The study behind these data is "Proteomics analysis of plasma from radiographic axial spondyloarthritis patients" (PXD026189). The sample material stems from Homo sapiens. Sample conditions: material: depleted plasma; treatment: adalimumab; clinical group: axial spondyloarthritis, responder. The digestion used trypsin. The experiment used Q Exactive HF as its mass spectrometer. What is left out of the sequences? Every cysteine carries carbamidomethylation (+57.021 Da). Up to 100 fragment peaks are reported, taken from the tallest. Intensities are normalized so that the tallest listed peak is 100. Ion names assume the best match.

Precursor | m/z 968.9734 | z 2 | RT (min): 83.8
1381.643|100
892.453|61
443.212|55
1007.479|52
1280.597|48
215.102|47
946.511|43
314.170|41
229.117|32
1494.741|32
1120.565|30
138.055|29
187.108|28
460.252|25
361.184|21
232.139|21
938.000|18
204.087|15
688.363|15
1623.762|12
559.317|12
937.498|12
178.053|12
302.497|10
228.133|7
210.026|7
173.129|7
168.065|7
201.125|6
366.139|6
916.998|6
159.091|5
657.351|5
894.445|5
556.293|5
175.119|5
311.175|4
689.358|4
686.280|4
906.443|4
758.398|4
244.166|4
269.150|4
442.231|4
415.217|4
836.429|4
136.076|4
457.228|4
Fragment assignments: 175.119 y1 | 232.139 y2 | 361.184 y3 | 460.252 y4 | 559.317 y5 | 688.363 y6 | 892.453 y8 | 1007.479 y9 | 1120.565 y10 | 1280.597 y11 | 1381.643 y12 | 1494.741 y13 | 1623.762 y14 | 215.102 b2 | 314.170 b3 | 443.212 b4 | 556.293 b5 | 657.351 b6 | 187.108 a2 | 415.217 a4 | 201.125 internal VQ[+0.9840]-CO | 229.117 internal VQ[+0.9840] | 457.228 internal EVVE
First choice: DVVQ[+0.9840]ITCLDGFEVVEGR [0.99]
Mods: deamidation on Q4
Molecular formula: C83H133N21O30S
Theoretical neutral mass: 1935.9248 Da
Precursor mass error: +3.8 ppm
Matched intensity: 74%
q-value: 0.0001
Source protein: Complement C1s subcomponent (C1S, P09871)
Taxon: Homo sapiens
Residues the ladder does not order: D1-V2, G10-F11